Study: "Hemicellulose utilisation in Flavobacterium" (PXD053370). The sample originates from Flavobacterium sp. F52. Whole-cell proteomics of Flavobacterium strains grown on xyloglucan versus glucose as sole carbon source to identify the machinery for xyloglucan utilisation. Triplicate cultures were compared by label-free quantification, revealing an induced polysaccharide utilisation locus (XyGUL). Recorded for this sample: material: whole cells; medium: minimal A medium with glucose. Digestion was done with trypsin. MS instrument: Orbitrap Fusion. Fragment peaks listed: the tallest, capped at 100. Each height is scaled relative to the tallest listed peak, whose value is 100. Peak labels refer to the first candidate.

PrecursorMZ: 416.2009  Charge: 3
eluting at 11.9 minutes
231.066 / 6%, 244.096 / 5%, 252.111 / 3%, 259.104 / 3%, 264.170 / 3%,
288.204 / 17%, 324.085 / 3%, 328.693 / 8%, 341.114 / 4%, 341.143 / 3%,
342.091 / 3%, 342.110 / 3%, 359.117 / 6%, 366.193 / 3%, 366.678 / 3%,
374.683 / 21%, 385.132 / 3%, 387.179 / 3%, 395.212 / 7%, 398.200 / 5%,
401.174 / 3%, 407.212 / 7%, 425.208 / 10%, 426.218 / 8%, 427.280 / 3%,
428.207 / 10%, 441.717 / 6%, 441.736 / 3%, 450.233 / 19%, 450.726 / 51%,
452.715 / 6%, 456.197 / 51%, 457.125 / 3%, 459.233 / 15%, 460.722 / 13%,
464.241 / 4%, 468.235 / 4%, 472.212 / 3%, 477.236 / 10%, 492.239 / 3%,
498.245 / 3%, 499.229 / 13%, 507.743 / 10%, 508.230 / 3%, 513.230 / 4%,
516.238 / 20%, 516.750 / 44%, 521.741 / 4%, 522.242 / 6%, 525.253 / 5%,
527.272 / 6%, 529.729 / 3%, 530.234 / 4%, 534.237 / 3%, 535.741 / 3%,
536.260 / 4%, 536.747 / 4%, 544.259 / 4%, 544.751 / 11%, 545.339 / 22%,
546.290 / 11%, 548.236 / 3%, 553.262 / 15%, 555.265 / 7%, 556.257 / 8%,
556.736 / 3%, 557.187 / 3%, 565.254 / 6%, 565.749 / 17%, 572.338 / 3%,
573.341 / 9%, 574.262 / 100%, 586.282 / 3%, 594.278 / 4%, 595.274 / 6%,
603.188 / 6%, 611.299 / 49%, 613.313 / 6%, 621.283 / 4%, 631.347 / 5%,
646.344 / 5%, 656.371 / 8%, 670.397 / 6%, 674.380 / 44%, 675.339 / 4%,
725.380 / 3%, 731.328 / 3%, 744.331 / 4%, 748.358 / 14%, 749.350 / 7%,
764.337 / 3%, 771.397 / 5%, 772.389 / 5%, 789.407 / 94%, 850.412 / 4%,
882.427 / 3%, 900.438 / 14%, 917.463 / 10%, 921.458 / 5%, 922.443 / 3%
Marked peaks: 288.204 y2, 545.339 y4, 674.380 y5, 789.407 y6, 395.212 y6²⁺, 917.463 y7, 459.233 y7²⁺, 516.750 y8²⁺, 574.262 y9²⁺, 536.747 b9²⁺, 264.170 y4-H2O²⁺, 656.371 y5-H2O, 328.693 y5-H2O²⁺, 771.397 y6-H2O, 772.389 y6-NH3, 900.438 y7-NH3, 450.233 y7-H2O²⁺, 450.726 y7-NH3²⁺, 507.743 y8-H2O²⁺, 508.230 y8-NH3²⁺, 565.254 y9-H2O²⁺, 565.749 y9-NH3²⁺, 359.117 int DDQ
Call: VDDQDEEKIR
Estimated probability: 0.99
Mods: none; Theoretical neutral mass: 1245.5837 Da; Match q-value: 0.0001; Protein match: Adenylate kinase (adk_2, A0AAC9CZL4); Protein positions: 135-144; Observed mass: 1245.581 Da; Order not fixed by the main ion series: E7-K8
Probable co-eluting peptide: HGFGGVGQATHGQHNR, charge 4, m/z 415.70; its peaks: 426.218 y3, 456.197 b5, 555.265 b6, 611.299 y5, 748.358 y6